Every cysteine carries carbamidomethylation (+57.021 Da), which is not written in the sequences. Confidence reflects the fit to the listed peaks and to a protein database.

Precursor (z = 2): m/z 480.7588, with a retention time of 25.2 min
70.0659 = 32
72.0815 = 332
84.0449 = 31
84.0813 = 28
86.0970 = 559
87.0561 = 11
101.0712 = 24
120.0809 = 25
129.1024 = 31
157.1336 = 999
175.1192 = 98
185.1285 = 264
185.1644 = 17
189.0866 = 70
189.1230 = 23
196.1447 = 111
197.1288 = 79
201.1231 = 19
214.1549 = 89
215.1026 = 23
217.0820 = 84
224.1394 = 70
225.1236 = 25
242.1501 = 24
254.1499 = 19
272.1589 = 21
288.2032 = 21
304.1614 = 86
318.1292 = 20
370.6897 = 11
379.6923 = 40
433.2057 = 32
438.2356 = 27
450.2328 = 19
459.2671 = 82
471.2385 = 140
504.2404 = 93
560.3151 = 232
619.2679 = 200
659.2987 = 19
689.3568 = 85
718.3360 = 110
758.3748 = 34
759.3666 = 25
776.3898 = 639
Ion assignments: imm. E-H2O at 84.0449; imm. L/I at 86.0970; imm. N at 87.0561; a2 at 157.1336; y1 at 175.1192; b2 at 185.1285; internal SE-CO at 189.0866; internal IS at 201.1231; internal SE at 217.0820; b3-H2O at 254.1499; b3 at 272.1589; y2 at 288.2032; internal SET at 318.1292; y7-H2O^2 at 379.6923; y4 at 459.2671; y5 at 560.3151; y6 at 689.3568; y7-H2O at 758.3748; y7-NH3 at 759.3666; y7 at 776.3898
ID: AISETGNLR
Confidence: 0.99
Modifications: none; Calculated mass: 959.5036 Da; Error: -0.6 ppm; Matched intensity: 67%; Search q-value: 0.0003; Neutral mass: 959.503 Da; Residues the ladder does not order: A1-I2, G6-N7

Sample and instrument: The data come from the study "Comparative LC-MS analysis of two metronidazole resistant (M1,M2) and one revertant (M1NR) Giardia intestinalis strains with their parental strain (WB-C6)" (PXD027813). The sample comes from Giardia lamblia ATCC 50803. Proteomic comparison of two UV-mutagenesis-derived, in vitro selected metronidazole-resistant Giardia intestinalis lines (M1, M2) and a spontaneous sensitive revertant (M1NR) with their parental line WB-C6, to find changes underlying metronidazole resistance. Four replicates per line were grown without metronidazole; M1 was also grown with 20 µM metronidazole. Recorded for this sample: material: trophozoite cells; medium: TYI-S-33; strain: WB-C6; genotype: parental, metronidazole sensitive. Digestion was done with trypsin. MS instrument: Q Exactive Plus | fragmentation: HCD.